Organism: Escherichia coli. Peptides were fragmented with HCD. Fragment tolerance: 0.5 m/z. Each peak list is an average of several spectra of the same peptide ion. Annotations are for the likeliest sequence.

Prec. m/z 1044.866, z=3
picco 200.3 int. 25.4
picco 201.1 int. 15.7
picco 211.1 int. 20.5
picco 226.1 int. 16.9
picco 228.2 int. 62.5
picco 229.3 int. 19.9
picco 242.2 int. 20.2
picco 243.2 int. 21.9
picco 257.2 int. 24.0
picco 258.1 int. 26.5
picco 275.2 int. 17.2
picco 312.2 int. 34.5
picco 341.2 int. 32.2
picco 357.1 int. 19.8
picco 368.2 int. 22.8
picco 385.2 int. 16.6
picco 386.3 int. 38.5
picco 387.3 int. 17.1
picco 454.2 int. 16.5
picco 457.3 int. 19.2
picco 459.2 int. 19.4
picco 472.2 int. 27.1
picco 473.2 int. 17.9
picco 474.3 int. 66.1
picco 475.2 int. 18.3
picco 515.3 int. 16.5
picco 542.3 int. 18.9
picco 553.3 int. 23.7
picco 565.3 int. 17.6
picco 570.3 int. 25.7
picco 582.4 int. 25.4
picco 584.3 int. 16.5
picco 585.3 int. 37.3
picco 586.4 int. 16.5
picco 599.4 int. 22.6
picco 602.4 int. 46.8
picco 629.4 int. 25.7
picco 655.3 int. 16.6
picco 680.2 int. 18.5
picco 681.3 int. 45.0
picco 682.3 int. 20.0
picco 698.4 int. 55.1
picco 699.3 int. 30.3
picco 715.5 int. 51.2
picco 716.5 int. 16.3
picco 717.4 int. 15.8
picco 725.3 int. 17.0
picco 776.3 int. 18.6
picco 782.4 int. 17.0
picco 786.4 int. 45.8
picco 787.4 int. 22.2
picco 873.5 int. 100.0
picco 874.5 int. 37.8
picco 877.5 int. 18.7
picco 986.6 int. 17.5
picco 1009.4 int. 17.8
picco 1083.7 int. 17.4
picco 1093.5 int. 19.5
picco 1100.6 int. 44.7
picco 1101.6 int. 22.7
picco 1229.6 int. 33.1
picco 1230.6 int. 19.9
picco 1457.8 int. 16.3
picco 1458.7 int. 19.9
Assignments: 275.2 = y2 | 474.3 = y4 | 602.4 = y5 | 715.5 = y6 | 786.4 = y7 | 873.5 = y8 | 986.6 = y9 | 1100.6 = y10 | 1229.6 = y11 | 1457.8 = y13 | 228.2 = b2 | 341.2 = b3 | 570.3 = b5 | 698.4 = b6 | 1009.4 = b9 | 257.2 = y2-H2O | 258.1 = y2-NH3 | 385.2 = y3-H2O | 386.3 = y3-NH3 | 457.3 = y4-NH3 | 584.3 = y5-H2O | 585.3 = y5-NH3 | 1083.7 = y10-NH3 | 211.1 = b2-NH3 | 553.3 = b5-NH3 | 681.3 = b6-NH3 | 877.5 = b8-NH3 | 542.3 = a5 | 475.2 = y4 13C | 586.4 = y5-NH3 13C | 682.3 = b6-NH3 13C | 699.3 = b6 13C | 716.5 = y6 13C | 787.4 = y7 13C | 874.5 = y8 13C | 1101.6 = y10 13C | 1230.6 = y11 13C
Putative peptide: VQLDNQPVDFTSFLADLENLSALQAQQK (confidence 99%)
Modified residues: none
Molecular formula: C138H218N36O47
Explained intensity: 68%
Bond coverage: 15 of 27
Protein: Aerobic respiration control sensor protein ArcB (arcB, P0AEC3)
Protein positions: 349-376
Species: Escherichia coli